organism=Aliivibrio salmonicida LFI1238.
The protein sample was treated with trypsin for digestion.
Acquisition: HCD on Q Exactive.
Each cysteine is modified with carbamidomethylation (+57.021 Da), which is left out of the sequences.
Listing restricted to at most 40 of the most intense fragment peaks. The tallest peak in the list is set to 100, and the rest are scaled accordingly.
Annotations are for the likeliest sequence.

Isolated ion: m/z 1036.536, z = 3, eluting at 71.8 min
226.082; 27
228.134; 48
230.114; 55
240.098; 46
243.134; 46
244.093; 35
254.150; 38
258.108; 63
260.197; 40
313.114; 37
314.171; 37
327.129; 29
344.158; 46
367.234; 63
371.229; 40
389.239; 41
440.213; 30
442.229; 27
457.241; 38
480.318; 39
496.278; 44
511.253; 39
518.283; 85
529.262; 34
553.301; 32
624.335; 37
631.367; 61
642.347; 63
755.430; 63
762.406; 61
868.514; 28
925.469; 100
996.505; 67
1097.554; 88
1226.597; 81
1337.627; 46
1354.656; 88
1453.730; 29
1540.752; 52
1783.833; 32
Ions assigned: [(925.469, "y7"), (1097.554, "y9"), (1354.656, "y11"), (518.283, "y4"), (1226.597, "y10"), (996.505, "y8"), (642.347, "b6"), (755.430, "b7"), (258.108, "internal EQ"), (631.367, "y5"), (762.406, "y6"), (230.114, "internal TQ"), (1540.752, "y13"), (228.134, "internal NI"), (243.134, "internal LE"), (240.098, "internal EQ-H2O"), (344.158, "internal TQN"), (1337.627, "y11-NH3"), (389.239, "y3"), (260.197, "y2"), (371.229, "y3-H2O"), (511.253, "b5-H2O"), (457.241, "internal LTQN"), (624.335, "b6-H2O"), (314.171, "b3"), (244.093, "internal NE"), (529.262, "b5"), (1783.833, "y15"), (1453.730, "y12"), (868.514, "b8"), (226.082, "internal NE-H2O"), (442.229, "b4")]
Candidate peptides: {"ALEQSILLTQNINESVQETAYMIEELK": "firm, 99%"}
Matched intensity: 84%
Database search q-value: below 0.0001
From protein: Methyl-accepting chemotaxis protein (VSAL_II0170, B6EQF2)
Location: 340-366
Protein's organism: Aliivibrio salmonicida
Precursor neutral mass: 3106.586 Da